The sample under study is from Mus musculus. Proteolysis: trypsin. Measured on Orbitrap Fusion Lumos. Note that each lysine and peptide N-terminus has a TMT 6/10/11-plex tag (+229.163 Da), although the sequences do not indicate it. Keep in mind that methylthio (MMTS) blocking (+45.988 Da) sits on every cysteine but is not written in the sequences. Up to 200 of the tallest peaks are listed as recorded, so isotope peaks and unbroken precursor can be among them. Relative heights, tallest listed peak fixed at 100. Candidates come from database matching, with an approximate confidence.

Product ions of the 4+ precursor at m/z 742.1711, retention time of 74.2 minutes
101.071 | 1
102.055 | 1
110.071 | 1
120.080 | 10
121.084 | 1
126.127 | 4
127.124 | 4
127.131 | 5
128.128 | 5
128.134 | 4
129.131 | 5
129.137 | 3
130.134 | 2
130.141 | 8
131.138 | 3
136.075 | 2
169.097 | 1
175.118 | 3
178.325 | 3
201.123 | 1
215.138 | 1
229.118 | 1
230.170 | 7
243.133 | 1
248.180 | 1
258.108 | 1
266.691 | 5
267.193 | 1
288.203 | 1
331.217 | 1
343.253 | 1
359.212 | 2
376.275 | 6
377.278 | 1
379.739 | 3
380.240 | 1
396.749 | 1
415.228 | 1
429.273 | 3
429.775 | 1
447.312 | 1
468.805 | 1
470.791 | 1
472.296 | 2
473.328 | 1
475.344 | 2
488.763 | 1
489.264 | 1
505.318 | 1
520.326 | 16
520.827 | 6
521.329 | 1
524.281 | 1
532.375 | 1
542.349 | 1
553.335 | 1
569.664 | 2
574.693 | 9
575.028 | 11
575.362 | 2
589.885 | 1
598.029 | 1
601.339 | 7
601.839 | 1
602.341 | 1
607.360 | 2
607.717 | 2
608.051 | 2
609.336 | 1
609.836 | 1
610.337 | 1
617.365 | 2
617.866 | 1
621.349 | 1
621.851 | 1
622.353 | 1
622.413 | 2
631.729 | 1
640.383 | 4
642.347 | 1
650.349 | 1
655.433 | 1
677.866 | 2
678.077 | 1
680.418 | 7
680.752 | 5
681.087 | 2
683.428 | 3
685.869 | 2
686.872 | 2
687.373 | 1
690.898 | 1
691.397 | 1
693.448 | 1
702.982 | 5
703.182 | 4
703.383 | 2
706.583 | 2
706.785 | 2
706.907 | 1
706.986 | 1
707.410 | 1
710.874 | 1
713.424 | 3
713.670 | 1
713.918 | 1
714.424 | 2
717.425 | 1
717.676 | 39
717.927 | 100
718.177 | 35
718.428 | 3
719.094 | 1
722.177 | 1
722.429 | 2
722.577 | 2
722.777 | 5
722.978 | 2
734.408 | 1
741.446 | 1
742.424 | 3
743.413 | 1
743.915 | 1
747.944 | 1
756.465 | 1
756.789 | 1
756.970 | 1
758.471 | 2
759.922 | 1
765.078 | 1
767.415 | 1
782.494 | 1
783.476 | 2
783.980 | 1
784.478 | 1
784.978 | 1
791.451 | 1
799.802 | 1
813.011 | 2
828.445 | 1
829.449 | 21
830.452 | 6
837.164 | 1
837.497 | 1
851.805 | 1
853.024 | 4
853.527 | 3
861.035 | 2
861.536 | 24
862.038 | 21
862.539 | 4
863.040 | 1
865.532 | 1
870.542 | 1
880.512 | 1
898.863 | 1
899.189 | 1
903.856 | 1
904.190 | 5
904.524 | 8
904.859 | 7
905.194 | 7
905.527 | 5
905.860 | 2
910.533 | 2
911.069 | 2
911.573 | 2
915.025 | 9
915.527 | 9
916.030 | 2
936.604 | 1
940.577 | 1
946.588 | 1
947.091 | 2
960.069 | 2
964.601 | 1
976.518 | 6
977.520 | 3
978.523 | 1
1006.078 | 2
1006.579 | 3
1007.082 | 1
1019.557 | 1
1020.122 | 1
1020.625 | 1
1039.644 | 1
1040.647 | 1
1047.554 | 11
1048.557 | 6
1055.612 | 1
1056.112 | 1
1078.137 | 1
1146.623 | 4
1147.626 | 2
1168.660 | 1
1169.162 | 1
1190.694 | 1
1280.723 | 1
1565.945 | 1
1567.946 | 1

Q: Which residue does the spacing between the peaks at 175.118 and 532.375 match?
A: Between the peaks lies a gap of 357.257, matching lysine (K) with a TMT 6/10/11-plex tag, for which the residue mass is 357.258.

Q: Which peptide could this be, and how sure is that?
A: EIELDFAVPLKDVT[Phospho]VPEKR
Reliability: very strong

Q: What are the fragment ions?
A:
imm. E	102.06
imm. F	120.08
imm. F M+1	121.08
tag reporter	126.13
tag reporter	127.12
tag reporter	127.13
tag reporter	128.13
tag reporter	128.13
tag reporter	129.13
tag reporter	129.14
tag reporter	130.13
tag reporter	130.14
tag reporter	131.14
y1	175.12
LD-CO internal	201.12
IE-CO internal	215.14
LD internal	229.12
intact tag	230.17
IE internal	243.13
y2++	266.69
y2++ M+1	267.19
b1	359.21
y4++	379.74
y4++ M+1	380.24
y5++	429.27
y5++ M+1	429.78
y6-H3PO4++	470.79
b2	472.30
y7-H3PO4++	520.33
y7-H3PO4++ M+1	520.83
y7-H3PO4++ M+2	521.33
y2	532.38
b3	601.34
b3 M+1	602.34
PLKD internal	683.43
p-H3PO4++++	717.68
p-H3PO4++++ M+1	717.93
p-H3PO4++++ M+2	718.18
p-H3PO4++++ M+3	718.43
y9-H3PO4++	756.47
y9-H3PO4++ M+1	756.97
y4	758.47
PLKDV internal	782.49
y10-H3PO4++	813.01
b5	829.45
b5 M+1	830.45
y11-H3PO4++	861.54
y11-H3PO4++ M+1	862.04
y11-H3PO4++ M+2	862.54
y11-H3PO4++ M+3	863.04
y11++	910.53
y12-H3PO4++	911.07
y12-H3PO4++ M+1	911.57
b12++	915.03
b12++ M+1	915.53
b12++ M+2	916.03
y6-H3PO4	940.58
y13-H3PO4++	946.59
y13-H3PO4++ M+1	947.09
b6	976.52
b6 M+1	977.52
b6 M+2	978.52
b14-H3PO4++	1006.08
b14-H3PO4++ M+1	1006.58
b14-H3PO4++ M+2	1007.08
a7	1019.56
y14-H3PO4++	1020.12
y14-H3PO4++ M+1	1020.63
y7-H3PO4	1039.64
y7-H3PO4 M+1	1040.65
b7	1047.55
b7 M+1	1048.56
b15-H3PO4++	1055.61
b15-H3PO4++ M+1	1056.11
b8	1146.62
b8 M+1	1147.63
b17-H3PO4++	1168.66
b17-H3PO4++ M+1	1169.16

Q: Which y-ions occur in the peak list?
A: y1, y2, y4, y5 and y11.

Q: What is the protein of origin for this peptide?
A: Titin (Ttn, A2ASS6), residues 13272 to 13290.

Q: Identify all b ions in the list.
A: b1, b2, b3, b5, b6, b7, b8 and b12.